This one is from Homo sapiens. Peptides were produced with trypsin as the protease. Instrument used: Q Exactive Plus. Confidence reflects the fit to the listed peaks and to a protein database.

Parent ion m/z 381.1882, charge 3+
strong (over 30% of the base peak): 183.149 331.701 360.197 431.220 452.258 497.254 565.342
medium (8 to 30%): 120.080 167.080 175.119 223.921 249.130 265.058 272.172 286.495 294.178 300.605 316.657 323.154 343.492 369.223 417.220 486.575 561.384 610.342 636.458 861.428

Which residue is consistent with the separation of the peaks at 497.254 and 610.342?
They sit 113.088 apart, and that matches leucine or isoleucine (L/I) (residue mass 113.084).

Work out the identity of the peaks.
175.119 [y1] | 360.197 [y3] | 497.254 [y4] | 249.130 [y4(2+)] | 610.342 [y5] | 343.492 [y9(3+)] | 417.220 [y8-H3PO4(2+)] | 183.149 [a2]

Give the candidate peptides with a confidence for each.
LPS(+79.97)PGLHGQR (confident, 99%)